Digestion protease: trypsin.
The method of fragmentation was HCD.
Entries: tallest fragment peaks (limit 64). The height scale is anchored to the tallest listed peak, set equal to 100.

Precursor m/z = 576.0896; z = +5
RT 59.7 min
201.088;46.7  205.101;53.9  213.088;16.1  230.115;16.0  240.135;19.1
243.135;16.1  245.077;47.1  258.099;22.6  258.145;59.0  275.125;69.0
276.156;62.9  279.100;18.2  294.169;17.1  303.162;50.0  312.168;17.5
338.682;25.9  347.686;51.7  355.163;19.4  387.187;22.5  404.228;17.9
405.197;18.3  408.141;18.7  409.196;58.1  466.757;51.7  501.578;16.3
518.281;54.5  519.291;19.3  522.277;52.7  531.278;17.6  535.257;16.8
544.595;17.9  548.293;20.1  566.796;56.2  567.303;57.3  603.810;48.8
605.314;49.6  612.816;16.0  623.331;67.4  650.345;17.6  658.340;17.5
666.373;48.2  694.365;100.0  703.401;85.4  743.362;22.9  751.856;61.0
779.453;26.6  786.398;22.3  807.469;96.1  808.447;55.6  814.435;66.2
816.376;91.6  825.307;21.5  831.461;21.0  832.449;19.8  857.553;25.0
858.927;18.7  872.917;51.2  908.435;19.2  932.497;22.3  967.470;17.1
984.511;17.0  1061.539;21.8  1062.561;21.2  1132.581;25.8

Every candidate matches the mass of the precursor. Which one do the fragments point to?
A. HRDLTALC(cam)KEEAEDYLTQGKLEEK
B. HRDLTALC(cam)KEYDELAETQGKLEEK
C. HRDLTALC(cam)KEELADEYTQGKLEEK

B. Matched fragment ions of the b and y series: 19 for A, 29 for B and 19 for C.

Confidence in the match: 99%
Peak annotations: b6 at 694.365 | b13^2+ at 816.376 | y6 at 703.401 | b5 at 623.331 | y7-NH3 at 814.435 | y2 at 276.156 | b12^2+ at 751.856 | y2-H2O at 258.145 | b3 at 409.196 | y10^2+ 13C at 567.303 | y10^2+ at 566.796 | y4 at 518.281 | b3^2+ at 205.101 | b4 at 522.277 | b6^2+ at 347.686 | y8^2+ at 466.757 | b14^2+ at 872.917 | b5-H2O^2+ at 303.162 | b5-H2O at 605.314 | b10-H2O^2+ at 603.810 | a6 at 666.373 | internal-DE at 245.077 | internal-AE at 201.088 | b6-H2O^2+ at 338.682 | y10 at 1132.581 | y3-H2O at 387.187 | y8 at 932.497 | y9 at 1061.539 | y7 at 831.461 | b9^2+ at 548.293 | b15^2+ at 908.435 | internal-EYD at 408.141 | y3 at 405.197 | internal-YD at 279.100 | b13^3+ at 544.595 | b7^2+ at 404.228 | y9^2+ at 531.278 | b5^2+ at 312.168 | b2 at 294.169 | b8 at 967.470 | b12^3+ at 501.578 | internal-EL at 243.135 | b10^2+ at 612.816 | internal-TQ at 230.115